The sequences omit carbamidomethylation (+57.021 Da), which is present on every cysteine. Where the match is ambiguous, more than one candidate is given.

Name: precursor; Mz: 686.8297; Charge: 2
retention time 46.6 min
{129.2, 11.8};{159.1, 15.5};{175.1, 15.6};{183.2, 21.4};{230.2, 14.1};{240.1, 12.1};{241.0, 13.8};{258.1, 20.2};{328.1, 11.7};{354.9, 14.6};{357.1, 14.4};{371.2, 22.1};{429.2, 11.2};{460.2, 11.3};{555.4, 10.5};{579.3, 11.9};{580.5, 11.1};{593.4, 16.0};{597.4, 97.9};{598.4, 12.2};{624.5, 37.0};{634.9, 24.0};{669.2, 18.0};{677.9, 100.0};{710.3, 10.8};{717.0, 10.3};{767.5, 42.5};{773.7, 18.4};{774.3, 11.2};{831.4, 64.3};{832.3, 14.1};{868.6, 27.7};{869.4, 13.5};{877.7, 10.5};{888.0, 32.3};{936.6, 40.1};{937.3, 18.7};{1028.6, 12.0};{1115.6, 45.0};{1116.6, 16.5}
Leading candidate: QESCTGLPEPVR (prob. 0.99)
Explained intensity: 53%
Bonds covered: 8 of 11
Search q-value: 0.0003
Protein match: Endosome/lysosome-associated apoptosis and autophagy regulator family member 2 isoform X1 (elapor2b, A0A8M2BBU3)
Position in protein: 58-69
Species: Danio rerio
Neutral mass: 1371.645 Da
Peak identities:
175.1  y1
371.2  y3
597.4  y5
710.3  y6
767.5  y7
868.6  y8
1028.6  y9
1115.6  y10
258.1  b2
579.3  y5-H2O
240.1  b2-H2O
241.0  b2-NH3
328.1  b3-NH3
230.2  a2
677.9  prec-H2O(2+)
598.4  y5 isotope
869.4  y8 isotope
1116.6  y10 isotope

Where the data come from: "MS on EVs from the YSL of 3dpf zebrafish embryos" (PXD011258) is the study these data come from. Sample origin: Danio rerio. Sample details: material: extracellular vesicles. Enzymatic digestion was performed using trypsin. Which instrument and fragmentation? LTQ Orbitrap and HCD. Expect fragment mass errors of up to 0.5 m/z.